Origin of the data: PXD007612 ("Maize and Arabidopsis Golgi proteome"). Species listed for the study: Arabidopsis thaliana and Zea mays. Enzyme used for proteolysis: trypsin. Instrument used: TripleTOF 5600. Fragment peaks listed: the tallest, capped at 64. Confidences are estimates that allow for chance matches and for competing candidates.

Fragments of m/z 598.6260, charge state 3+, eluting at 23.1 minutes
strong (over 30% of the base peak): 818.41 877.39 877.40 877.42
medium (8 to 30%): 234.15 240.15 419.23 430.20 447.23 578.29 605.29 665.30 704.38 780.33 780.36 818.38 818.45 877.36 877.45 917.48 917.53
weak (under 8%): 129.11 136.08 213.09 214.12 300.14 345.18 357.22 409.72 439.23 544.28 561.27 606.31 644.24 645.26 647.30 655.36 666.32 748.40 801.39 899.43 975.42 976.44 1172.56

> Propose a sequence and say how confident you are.
KEPSYVNVPDSGASESK, secure

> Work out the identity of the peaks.
234.15,y2
578.29,y6
665.30,y7
780.33,y8
877.39,y9
976.44,y10
605.29,b5
704.38,b6
818.41,b7
409.72,b7 2+
917.48,b8
345.18,y3-H2O
561.27,y6-NH3
647.30,y7-H2O
430.20,y9-H2O 2+
1172.56,y12-NH3
801.39,b7-NH3
899.43,b8-H2O
214.12,internal VN
447.23,internal PSYV

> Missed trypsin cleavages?
Cleavage was missed after K1, for a total of 1.